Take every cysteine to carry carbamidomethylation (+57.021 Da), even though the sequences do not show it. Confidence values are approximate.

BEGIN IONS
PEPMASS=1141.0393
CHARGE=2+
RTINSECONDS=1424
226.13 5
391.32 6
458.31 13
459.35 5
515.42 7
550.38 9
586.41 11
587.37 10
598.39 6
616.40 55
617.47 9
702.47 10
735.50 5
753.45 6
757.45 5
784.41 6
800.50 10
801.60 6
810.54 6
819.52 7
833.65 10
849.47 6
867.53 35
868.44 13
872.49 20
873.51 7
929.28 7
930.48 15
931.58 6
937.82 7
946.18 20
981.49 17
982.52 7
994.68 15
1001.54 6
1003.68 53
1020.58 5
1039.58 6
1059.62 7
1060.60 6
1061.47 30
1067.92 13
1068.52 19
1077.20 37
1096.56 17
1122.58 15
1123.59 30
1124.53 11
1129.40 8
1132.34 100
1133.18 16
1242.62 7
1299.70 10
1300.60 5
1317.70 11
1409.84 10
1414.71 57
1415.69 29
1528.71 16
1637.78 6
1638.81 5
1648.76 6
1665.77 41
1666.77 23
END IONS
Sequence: RGTALEEDEQLGN(deam)NHPKDEK
Chance of being right: 0.98
Next best: none found
Modified residues: deamidation on N13
Elemental formula: C93H149N29O38
Theoretical neutral mass: 2280.0618 Da
Error: +1.0 ppm
Share of listed intensity explained: 61%
Bonds covered: 10 of 19
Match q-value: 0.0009
Labelled peaks:
y3	391.32
y5	616.40
y6	753.45
y7	867.53
y8	982.52
y9	1039.58
y12	1409.84
b7	757.45
b8	872.49
b9	1001.54
b11	1242.62
b12	1299.70
b13	1414.71
b14	1528.71
b15	1665.77
b15^2+	833.65
b17^2+	946.18
b18^2+	1003.68
y5-18	598.39
y6-18	735.50
y7-18	849.47
b15-17	1648.76
b18-18^2+	994.68
a15	1637.78
p-18^2+	1132.34
y5 isotope	617.47
y7 isotope	868.44
b8 isotope	873.51
b12 isotope	1300.60
b13 isotope	1415.69
b15 isotope	1666.77

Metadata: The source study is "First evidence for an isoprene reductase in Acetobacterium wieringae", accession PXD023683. Recorded for this sample: organism: enrichment culture (Acetobacterium wieringae and Comamonas sp.); material: cells; medium: H2/bicarbonate minimal medium; treatment: isoprene; time: 10 days. Cleavage enzyme: trypsin. Measured on Orbitrap Fusion Lumos (HCD). Low-resolution MS/MS; allow 0.5 m/z on fragment masses.